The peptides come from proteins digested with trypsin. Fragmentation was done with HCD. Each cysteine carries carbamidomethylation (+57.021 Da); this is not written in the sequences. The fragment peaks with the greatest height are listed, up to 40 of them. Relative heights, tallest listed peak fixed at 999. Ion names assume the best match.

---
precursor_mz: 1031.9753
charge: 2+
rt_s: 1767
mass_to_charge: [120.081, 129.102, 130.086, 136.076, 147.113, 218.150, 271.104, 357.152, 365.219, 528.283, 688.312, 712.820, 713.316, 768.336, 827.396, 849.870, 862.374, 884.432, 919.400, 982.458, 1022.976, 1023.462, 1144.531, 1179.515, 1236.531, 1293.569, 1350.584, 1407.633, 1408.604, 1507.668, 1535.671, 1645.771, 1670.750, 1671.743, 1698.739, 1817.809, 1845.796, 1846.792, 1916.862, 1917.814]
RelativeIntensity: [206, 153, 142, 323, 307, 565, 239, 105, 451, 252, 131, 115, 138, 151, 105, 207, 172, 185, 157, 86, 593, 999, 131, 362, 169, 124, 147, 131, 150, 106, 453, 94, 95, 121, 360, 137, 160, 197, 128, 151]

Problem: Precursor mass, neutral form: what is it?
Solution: 2061.936 Da = 2 × (m/z − 1.00728).

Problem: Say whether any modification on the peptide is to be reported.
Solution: Yes, the following: acetylation on the N-terminus.

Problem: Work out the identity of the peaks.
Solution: 147.11 is y(1), 218.15 is y(2), 365.22 is y(3), 528.28 is y(4), 827.40 is y(8), 884.43 is y(9), 1144.53 is y(11), 1645.77 is y(17), 982.46 is y(20)²⁺, 271.10 is b(3), 688.31 is b(7), 862.37 is b(9), 919.40 is b(10), 1179.52 is b(12), 1236.53 is b(13), 1293.57 is b(14), 1350.58 is b(15), 1535.67 is b(17), 768.34 is b(17)²⁺, 1698.74 is b(18), 849.87 is b(18)²⁺, 1845.80 is b(19), 1916.86 is b(20), 129.10 is y(1)-H2O, 130.09 is y(1)-NH3, 1507.67 is a(17), 1817.81 is a(19), 1022.98 is p-H2O²⁺, 1023.46 is p-NH3²⁺, 120.08 is F immonium, 136.08 is Y immonium, 1846.79 is b(19) M+1

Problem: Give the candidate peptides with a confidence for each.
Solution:
1) (+42.01)-GGNFGGRSSGPYGGGGQYFAK | 99%

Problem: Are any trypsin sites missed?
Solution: missed=1; after R7.

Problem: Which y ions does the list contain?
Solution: y1, y2, y3, y4, y8, y9, y11, y17 and y20.

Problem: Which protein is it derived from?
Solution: Heterogeneous nuclear ribonucleoprotein A1 (HNRNPA1, P09651), residues 330 to 350; the same sequence is also encoded elsewhere (other genes: 1).

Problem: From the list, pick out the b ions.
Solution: b3, b7, b9, b10, b12, b13, b14, b15, b17, b18, b19 and b20.